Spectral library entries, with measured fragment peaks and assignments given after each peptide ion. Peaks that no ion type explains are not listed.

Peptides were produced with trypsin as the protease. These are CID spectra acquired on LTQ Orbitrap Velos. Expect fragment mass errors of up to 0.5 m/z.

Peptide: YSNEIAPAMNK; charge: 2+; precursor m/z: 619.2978
392.20 ... 76 "y3"
476.18 ... 75 "b4-H2O"
485.30 ... 57 "y9-H2O++"
494.19 ... 325 "b4"
543.35 ... 51 "y5-NH3"
560.31 ... 899 "y5"
561.40 ... 70 "y5 M+1"
579.31 ... 112 "a5"
589.30 ... 104 "b5-H2O"
590.26 ... 117 "b5-NH3"
607.28 ... 385 "b5"
610.09 ... 424 "prec-H2O++"
631.35 ... 1000 "y6"
632.36 ... 66 "y6 M+1"
660.36 ... 100 "b6-H2O"
661.33 ... 142 "b6-NH3"
678.32 ... 254 "b6"
744.45 ... 566 "y7"
873.52 ... 136 "y8"
977.54 ... 64 "b9"
987.55 ... 156 "y9"
Confidence: confident

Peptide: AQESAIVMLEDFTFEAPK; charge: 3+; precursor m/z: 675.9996
315.17 ... 523 "y3"
591.33 ... 512 "y5"
599.29 ... 244 "y10++"
600.19 ... 429 "b6"
664.25 ... 1000 "y11++"
667.57 ... 484 "b12++"
692.28 ... 421 "y6"
693.31 ... 226 "y6 M+1"
699.33 ... 480 "b7"
700.35 ... 209 "b7 M+1"
714.02 ... 229 "y12++"
782.90 ... 278 "b14-H2O++"
830.35 ... 744 "b8"
831.44 ... 214 "b8 M+1"
839.48 ... 276 "y7"
856.58 ... 440 "b15++"
892.11 ... 862 "b16++"
943.37 ... 331 "b9"
954.49 ... 405 "y8"
955.43 ... 228 "y8 M+1"
1083.54 ... 302 "y9"
Confidence: confident

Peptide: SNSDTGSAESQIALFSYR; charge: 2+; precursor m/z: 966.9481
425.16 ... 582 "y3"
572.21 ... 977 "y4"
573.28 ... 341 "y4 M+1"
685.32 ... 885 "y5"
756.34 ... 1000 "y6"
757.39 ... 508 "y6 M+1"
869.36 ... 420 "y7"
870.38 ... 142 "y7 M+1"
997.58 ... 164 "y8"
1046.31 ... 130 "b11-H2O"
1084.54 ... 711 "y9"
1085.54 ... 342 "y9 M+1"
1159.44 ... 137 "b12-H2O"
1160.42 ... 212 "b12-NH3"
1177.44 ... 296 "b12"
1178.49 ... 158 "b12 M+1"
1213.57 ... 589 "y10"
1214.50 ... 361 "y10 M+1"
1248.52 ... 216 "b13"
1284.55 ... 276 "y11"
1285.60 ... 252 "y11 M+1"
1343.50 ... 176 "b14-H2O"
1344.48 ... 219 "b14-NH3"
1345.59 ... 136 "b14-NH3 M+1"
1361.50 ... 206 "b14"
1362.64 ... 146 "b14 M+1"
1428.63 ... 346 "y13"
1429.63 ... 218 "y13 M+1"
1491.60 ... 180 "b15-NH3"
1508.60 ... 294 "b15"
1509.58 ... 206 "b15 M+1"
Confidence: confident

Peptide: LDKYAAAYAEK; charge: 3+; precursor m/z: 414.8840
136.01 ... 61 "immonium Y"
201.14 ... 53 "a2"
255.65 ... 200 "y4++"
282.23 ... 156 "y5-H2O++"
291.21 ... 170 "y5++"
317.79 ... 327 "y6-H2O++"
326.86 ... 149 "y6++"
331.78 ... 193 "b6++"
347.20 ... 333 "y3"
353.31 ... 280 "y7-H2O++"
358.32 ... 70 "b7-H2O++"
367.32 ... 126 "b7++"
507.93 ... 400 "y9++"
510.27 ... 666 "y4"
511.29 ... 146 "y4 M+1"
549.18 ... 81 "b10++"
565.47 ... 1000 "y10++"
581.31 ... 408 "y5"
582.31 ... 108 "y5 M+1"
591.38 ... 118 "b5"
652.34 ... 105 "y6"
662.40 ... 254 "b6"
663.36 ... 74 "b6 M+1"
733.45 ... 163 "b7"
734.40 ... 44 "b7 M+1"
Confidence: confident

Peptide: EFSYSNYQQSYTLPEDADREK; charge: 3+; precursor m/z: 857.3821
480.34 ... 275 "y8++"
509.19 ... 36 "b4-H2O"
536.91 ... 80 "y9++"
587.48 ... 71 "y10++"
596.29 ... 40 "b5-H2O"
669.03 ... 65 "y11++"
712.51 ... 161 "y12++"
765.45 ... 83 "y19+++"
776.50 ... 135 "y13++"
831.72 ... 108 "y14-H2O++ or y14-NH3++"
840.51 ... 346 "y14++"
845.72 ... 310 "b14-H2O++"
873.31 ... 67 "b7-H2O"
922.10 ... 374 "y15++"
959.57 ... 37 "y8"
979.15 ... 411 "y16++"
1022.68 ... 1000 "y17++"
1104.18 ... 197 "y18++"
1147.69 ... 444 "y19++"
Confidence: confident